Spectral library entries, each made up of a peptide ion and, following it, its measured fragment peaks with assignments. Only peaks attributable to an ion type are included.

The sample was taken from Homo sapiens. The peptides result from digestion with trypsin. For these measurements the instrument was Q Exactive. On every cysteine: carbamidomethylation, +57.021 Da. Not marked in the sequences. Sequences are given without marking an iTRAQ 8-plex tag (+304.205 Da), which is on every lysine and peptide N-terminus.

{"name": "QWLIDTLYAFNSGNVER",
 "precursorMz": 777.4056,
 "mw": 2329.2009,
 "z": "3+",
 "masses": [101.071, 102.055, 136.076, 158.092, 159.092, 175.119, 187.143, 197.128, 199.071, 201.123, 207.113, 215.139, 217.081, 229.118, 235.108, 304.162, 312.156, 330.167, 433.269, 517.271, 574.295, 591.353, 619.348, 661.329, 704.442, 732.432, 758.343, 775.369, 845.516, 905.411, 922.438, 960.544, 976.453, 993.474, 1043.582, 1061.593, 1156.520, 1174.670],
 "heights": [86, 94, 999, 66, 203, 388, 71, 65, 78, 77, 105, 76, 110, 83, 75, 143, 156, 59, 468, 59, 179, 93, 465, 234, 60, 592, 101, 316, 193, 83, 327, 223, 60, 278, 269, 134, 187, 65],
 "ann": ["imm(Q)", "imm(E)", "imm(Y)", "y1-NH3", "imm(W)", "y1", "internal TL-CO", "internal TL-H2O", "internal DT-H2O", "internal ID-CO", "internal YA-CO", "internal TL", "internal DT", "internal ID", "internal YA", "y2", "internal IDT-H2O", "internal IDT", "b1", "y4", "y5", "a2", "b2", "y6", "a3", "b3", "y7-NH3", "y7", "b4", "y8-NH3", "y8", "b5", "y9-NH3", "y9", "b6-H2O", "b6", "y10", "b7"]}
Probability correct: 99%

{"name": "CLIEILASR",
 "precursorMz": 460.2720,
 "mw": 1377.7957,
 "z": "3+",
 "masses": [102.055, 112.087, 133.043, 157.133, 158.092, 159.077, 175.119, 185.129, 199.181, 215.139, 225.123, 227.175, 243.134, 245.124, 262.150, 271.177, 315.177, 316.162, 333.188, 338.207, 356.219, 429.246, 437.244, 446.272, 465.240, 550.330, 559.357, 578.324, 670.391, 688.399, 691.409, 801.485, 820.449],
 "heights": [107, 91, 121, 70, 237, 55, 558, 65, 151, 242, 35, 99, 242, 176, 113, 98, 39, 103, 378, 54, 79, 77, 135, 478, 999, 214, 468, 654, 153, 716, 149, 99, 176],
 "ann": ["imm(E)", "imm(R-NH3)", "imm(C(cam))", "internal LA-CO", "y1-NH3", "internal AS", "y1", "internal LA", "internal LI-CO", "internal IE-CO", "internal IE-H2O", "internal LI", "internal IE", "y2-NH3", "y2", "y5-H2O++", "y3-H2O", "y3-NH3", "y3", "internal LIE-H2O", "internal LIE", "y4-NH3", "a1", "y4", "b1", "a2", "y5", "b2", "y6-H2O", "y6", "b3", "y7", "b4"]}
Probability correct: 99%

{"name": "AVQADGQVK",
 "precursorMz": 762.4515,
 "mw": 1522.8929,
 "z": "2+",
 "masses": [305.209, 348.253, 376.247, 447.316, 451.315, 475.315, 550.383, 575.372, 603.377, 674.405, 735.462, 789.445, 921.531, 946.524, 974.530, 1073.576, 1074.580, 1148.662],
 "heights": [463, 90, 999, 132, 451, 554, 121, 34, 309, 117, 147, 297, 117, 33, 212, 38, 40, 40],
 "ann": ["tag ion", "a1", "b1", "a2", "y1", "b2", "y2", "a3", "b3", "b4", "y4", "b5", "y6", "a7", "b7", "b8", "b8 13C", "y8"]}
Probability correct: 95%

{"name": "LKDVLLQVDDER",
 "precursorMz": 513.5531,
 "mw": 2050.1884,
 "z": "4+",
 "masses": [101.071, 102.055, 112.087, 158.092, 175.119, 231.061, 242.150, 245.077, 286.151, 287.134, 304.161, 372.170, 390.300, 418.294, 419.190, 425.798, 483.313, 517.193, 532.847, 534.216, 589.389, 633.284, 743.324, 744.315, 760.483, 761.341, 874.425],
 "heights": [47, 24, 20, 35, 201, 18, 34, 14, 22, 26, 437, 28, 23, 138, 95, 67, 999, 12, 352, 106, 161, 182, 35, 84, 28, 101, 59],
 "ann": ["imm(Q)", "imm(E)", "imm(R-NH3)", "y1-NH3", "y1", "internal DD", "internal LQ", "internal DE", "y2-H2O", "y2-NH3", "y2", "y6-H2O++", "a1", "b1", "y3", "b2++", "b3++", "y4-NH3", "b4++", "y4", "b5++", "y5", "y6-H2O", "y6-NH3", "internal KDVL", "y6", "y7"]}
Probability correct: 99%